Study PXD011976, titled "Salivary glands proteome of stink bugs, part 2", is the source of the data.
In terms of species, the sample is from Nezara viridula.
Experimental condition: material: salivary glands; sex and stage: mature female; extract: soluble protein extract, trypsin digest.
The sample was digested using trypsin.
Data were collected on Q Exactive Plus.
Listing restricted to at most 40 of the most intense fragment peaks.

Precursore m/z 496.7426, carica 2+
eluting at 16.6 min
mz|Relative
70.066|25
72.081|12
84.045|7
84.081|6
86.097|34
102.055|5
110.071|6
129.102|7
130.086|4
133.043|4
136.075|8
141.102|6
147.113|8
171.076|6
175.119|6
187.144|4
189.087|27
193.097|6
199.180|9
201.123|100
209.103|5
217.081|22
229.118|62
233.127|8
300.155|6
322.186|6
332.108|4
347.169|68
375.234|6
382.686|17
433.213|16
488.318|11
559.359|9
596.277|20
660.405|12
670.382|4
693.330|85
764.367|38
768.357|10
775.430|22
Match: DIAPYNSGR (prob. 99%)
Modified residues: none; Chemical formula: C42H65N13O15; Precursor mass error: -1.7 ppm; Bond coverage: 5 of 8; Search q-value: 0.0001; Protein match: FAM20 C-terminal domain-containing protein (NEZAVI_LOCUS2135, A0A9P0E6T4); Protein positions: 322-330; Taxon: Nezara viridula; Precursor neutral mass: 991.471 Da
Ions assigned:
ion	m/z
y1	175.119
y4	433.213
y5	596.277
y6	693.330
y6++	347.169
y7	764.367
y7++	382.686
b2	229.118
b3	300.155
a2	201.123
imm(P)	70.066
imm(L/I)	86.097
imm(Y)	136.075